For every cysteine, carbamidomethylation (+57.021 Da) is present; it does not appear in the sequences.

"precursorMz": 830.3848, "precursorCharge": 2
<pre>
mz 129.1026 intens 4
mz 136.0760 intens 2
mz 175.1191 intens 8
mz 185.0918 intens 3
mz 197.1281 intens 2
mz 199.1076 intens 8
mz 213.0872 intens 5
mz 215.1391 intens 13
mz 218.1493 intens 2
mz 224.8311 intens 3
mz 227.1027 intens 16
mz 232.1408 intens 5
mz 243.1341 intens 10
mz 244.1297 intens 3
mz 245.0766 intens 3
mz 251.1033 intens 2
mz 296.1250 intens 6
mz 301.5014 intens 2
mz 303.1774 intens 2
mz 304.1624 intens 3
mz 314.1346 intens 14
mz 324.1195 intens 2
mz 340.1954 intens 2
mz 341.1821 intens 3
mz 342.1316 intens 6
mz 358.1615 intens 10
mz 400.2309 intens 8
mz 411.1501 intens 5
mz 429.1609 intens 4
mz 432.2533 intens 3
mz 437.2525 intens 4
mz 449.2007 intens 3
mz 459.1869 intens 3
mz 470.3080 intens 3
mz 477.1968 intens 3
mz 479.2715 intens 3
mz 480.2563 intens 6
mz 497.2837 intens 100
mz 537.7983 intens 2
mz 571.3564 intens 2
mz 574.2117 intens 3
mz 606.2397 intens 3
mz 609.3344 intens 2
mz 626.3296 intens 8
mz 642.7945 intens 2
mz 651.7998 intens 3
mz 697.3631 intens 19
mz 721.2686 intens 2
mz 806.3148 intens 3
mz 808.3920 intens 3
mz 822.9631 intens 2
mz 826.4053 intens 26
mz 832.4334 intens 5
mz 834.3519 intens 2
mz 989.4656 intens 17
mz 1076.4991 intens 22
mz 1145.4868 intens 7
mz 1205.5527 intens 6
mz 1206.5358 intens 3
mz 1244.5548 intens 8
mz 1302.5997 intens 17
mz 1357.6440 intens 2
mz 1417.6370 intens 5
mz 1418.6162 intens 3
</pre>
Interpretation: LEDPESYEAEPPAGR, probability 99%
Share of listed intensity explained: 80%
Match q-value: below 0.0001
Assigned peaks: imm(Y) = 136.0760 | y1 = 175.1191 | internal DP-CO = 185.0918 | internal PE-CO = 199.1076 | internal DP = 213.0872 | a2 = 215.1391 | internal PE = 227.1027 | y2 = 232.1408 | b2 = 243.1341 | internal ED = 245.0766 | internal SY = 251.1033 | internal PES-H2O = 296.1250 | y3 = 303.1774 | internal PES = 314.1346 | internal EDP-H2O = 324.1195 | internal EDP = 342.1316 | b3 = 358.1615 | y4 = 400.2309 | internal DPES = 429.1609 | internal PESY = 477.1968 | y5-NH3 = 480.2563 | y5 = 497.2837 | internal PESYE = 606.2397 | y6 = 626.3296 | y12-H2O²⁺ = 642.7945 | y12²⁺ = 651.7998 | y7 = 697.3631 | y8-H2O = 808.3920 | y8 = 826.4053 | b7 = 834.3519 | y9 = 989.4656 | y10 = 1076.4991 | y11 = 1205.5527 | y12 = 1302.5997 | y13 = 1417.6370

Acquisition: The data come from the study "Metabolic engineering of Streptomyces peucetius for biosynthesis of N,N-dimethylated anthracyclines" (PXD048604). Sample species: Streptomyces peucetius subsp. caesius. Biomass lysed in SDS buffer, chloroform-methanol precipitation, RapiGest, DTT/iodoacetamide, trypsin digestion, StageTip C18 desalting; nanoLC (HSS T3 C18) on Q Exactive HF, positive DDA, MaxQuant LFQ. Proteolysis: trypsin. Instrument used: Q Exactive HF. Fragmentation used: HCD.